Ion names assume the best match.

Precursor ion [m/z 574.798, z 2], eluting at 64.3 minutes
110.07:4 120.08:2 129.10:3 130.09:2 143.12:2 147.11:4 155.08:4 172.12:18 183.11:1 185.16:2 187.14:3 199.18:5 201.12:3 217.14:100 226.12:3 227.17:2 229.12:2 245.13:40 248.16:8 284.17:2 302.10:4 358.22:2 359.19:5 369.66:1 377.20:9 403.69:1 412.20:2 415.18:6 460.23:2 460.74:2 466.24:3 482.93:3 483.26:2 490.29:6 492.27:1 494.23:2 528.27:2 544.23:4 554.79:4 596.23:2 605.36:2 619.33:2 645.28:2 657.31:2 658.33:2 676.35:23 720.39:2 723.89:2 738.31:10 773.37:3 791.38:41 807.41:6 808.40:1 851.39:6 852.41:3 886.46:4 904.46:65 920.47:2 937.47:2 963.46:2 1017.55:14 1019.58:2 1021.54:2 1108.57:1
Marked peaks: y1 +K at 147.11; y2 +T at 248.16; y3 +E at 377.20; y4 +I at 490.29; y5 +E at 619.33; y6 +G at 676.35; y7 +D at 791.38; y8 +L at 904.46; y9 +L at 1017.55; b2 +ML at 245.13; y1-18 at 129.10; y1-17 at 130.09; y3-18 at 359.19; y7-18 at 773.37; y8-18 at 886.46; a2 at 217.14; LL-28 internal at 199.18; LD-28 internal at 201.12; LL internal at 227.17; LD internal at 229.12; DGE internal at 302.10; LDGE internal at 415.18
Candidate: MLLDGEIETK, very strong
Modifications: none
Elemental formula: C49H85N11O18S
Calculated mass: 1147.5795 Da

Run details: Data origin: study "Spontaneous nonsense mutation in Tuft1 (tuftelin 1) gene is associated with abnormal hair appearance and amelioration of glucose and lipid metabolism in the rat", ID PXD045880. Sample source (organism): Rattus norvegicus. Experimental condition: strain: BXH6 recombinant inbred; material: liver; genotype: Tuft1 nonsense mutant. Proteins were proteolysed with trypsin. The spectra come from Orbitrap Exploris 480, and fragmentation was by HCD.